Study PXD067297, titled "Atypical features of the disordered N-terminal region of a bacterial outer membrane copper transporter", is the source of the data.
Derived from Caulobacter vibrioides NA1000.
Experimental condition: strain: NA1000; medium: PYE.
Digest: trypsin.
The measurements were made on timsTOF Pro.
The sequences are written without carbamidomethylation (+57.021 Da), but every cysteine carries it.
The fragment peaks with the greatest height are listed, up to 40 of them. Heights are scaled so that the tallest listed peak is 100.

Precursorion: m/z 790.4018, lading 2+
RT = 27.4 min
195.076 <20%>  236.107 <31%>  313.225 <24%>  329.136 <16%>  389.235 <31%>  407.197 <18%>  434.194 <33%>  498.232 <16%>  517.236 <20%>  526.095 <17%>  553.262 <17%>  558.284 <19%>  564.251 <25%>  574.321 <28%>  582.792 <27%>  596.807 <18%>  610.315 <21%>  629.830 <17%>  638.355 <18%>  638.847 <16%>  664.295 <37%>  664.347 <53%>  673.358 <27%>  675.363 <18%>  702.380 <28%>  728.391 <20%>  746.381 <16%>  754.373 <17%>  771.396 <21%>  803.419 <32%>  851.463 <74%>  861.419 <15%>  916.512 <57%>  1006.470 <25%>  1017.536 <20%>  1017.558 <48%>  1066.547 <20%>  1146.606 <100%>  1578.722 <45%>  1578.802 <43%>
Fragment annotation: y3 +ELK 389.24, y5 +AN 574.32, y6 +Q 702.38, y7 +T 803.42, y8 +L 916.51, y9 +T 1017.56, y10 +E 1146.61, y12++ +AQ 673.36, b6 664.30, y12-H2O++ 664.35, y13-NH3++ 746.38
Leading candidate: AYAQETLTQANELK
Estimated confidence: 0.99
PTMs: none
Calculated monoisotopic mass: 1578.7890 Da
Matched intensity: 40%
Bond coverage: 8 of 13
Organism: Caulobacter vibrioides
Precursor neutral mass: 1578.789 Da